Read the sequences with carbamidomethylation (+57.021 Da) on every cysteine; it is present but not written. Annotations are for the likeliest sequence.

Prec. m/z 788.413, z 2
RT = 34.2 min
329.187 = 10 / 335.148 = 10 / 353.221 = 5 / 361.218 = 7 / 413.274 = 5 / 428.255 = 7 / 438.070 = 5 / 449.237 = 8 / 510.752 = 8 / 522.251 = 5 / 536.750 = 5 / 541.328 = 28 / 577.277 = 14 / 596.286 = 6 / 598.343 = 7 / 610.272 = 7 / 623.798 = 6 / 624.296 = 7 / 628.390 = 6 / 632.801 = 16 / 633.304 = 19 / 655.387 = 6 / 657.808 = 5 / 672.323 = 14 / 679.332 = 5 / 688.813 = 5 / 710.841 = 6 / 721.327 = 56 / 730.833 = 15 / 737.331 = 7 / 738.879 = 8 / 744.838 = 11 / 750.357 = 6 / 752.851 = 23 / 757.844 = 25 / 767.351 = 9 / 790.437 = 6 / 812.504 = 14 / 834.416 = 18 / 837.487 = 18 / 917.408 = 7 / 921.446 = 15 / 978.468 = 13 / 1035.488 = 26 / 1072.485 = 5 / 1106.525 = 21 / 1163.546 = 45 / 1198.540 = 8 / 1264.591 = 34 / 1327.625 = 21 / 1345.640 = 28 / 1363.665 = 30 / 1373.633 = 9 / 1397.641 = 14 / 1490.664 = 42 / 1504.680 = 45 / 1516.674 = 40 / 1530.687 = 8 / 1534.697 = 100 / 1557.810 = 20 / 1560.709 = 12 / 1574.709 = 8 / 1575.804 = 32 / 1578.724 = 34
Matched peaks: 335.148 -> y2, 577.277 -> y4, 721.327 -> y6, 834.416 -> y7, 921.446 -> y8, 978.468 -> y9, 1035.488 -> y10, 1106.525 -> y11, 1163.546 -> y12, 1264.591 -> y13, 632.801 -> y13²⁺, 1363.665 -> y14, 738.879 -> y15²⁺, 413.274 -> b4, 541.328 -> b6, 655.387 -> b8, 623.798 -> y13-H2O²⁺, 624.296 -> y13-NH3²⁺, 1345.640 -> y14-H2O, 837.487 -> b10-H2O, 633.304 -> y13²⁺ iso1
Candidate peptides:
1. VLVTGAGGSIGSELCR, high
Formula: C65H114N20O23S
Monoisotopic mass: 1574.8086 Da
Share of listed intensity explained: 40%
Cleavages seen: 12 of 15
Neutral mass: 1574.811 Da

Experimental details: Material from Caulobacter vibrioides NA1000 was analysed. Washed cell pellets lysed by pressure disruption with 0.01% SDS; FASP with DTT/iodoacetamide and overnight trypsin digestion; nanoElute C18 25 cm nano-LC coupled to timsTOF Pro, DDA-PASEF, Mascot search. The sample: strain: NA1000; material: whole cells. The enzyme used for digestion was trypsin. Mass spectrometer: timsTOF Pro.